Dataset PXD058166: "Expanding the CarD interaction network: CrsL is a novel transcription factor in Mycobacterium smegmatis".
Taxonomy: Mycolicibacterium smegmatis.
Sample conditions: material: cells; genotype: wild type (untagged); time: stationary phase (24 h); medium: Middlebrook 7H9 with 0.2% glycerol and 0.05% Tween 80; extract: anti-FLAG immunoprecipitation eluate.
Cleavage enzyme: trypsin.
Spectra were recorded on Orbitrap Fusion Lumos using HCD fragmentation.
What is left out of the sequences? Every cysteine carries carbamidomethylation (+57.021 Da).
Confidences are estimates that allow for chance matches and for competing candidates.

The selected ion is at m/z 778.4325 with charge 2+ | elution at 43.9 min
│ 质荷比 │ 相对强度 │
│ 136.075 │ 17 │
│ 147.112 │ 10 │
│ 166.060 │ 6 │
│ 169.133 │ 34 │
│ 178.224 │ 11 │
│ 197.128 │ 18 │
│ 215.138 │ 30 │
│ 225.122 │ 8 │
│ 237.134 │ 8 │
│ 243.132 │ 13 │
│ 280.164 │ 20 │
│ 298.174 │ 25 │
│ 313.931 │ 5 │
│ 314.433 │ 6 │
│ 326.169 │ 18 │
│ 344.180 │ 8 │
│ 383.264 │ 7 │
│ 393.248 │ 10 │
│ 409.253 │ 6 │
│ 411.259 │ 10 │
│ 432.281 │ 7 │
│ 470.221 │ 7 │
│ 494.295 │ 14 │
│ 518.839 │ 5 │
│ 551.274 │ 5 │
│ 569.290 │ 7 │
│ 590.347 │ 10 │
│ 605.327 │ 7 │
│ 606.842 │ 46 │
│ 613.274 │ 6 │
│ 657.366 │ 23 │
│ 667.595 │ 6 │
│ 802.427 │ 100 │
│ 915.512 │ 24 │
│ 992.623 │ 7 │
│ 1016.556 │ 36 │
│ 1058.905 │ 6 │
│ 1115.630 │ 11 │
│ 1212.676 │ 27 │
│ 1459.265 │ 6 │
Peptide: EITPVTLPDGTVVSK, secure, 99%
Modifications: none
Theoretical neutral mass: 1554.8505 Da
Error: -0.0 ppm
Protein: Beta-ketoadipyl CoA thiolase (MSMEG_5273, A0R2Y1)
Location: 213-227
Taxon: Mycolicibacterium smegmatis
Precursor neutral mass: 1554.850 Da
Residues the ladder does not order: E1-I2, P8-D9, G10-T11, V12-S14
Labelled peaks:
147.11,y1
169.13,int PV-CO
197.13,int PV
215.14,a2
225.12,b2-H2O
243.13,b2
280.16,int TPV-H2O
298.17,int TPV
326.17,b3-H2O
344.18,b3
411.26,int ITPV
432.28,y4
470.22,int PDGTV
569.29,int PDGTVV
590.35,y6
606.84,y12++
657.37,y13++
802.43,y8
915.51,y9
1016.56,y10
1115.63,y11
1212.68,y12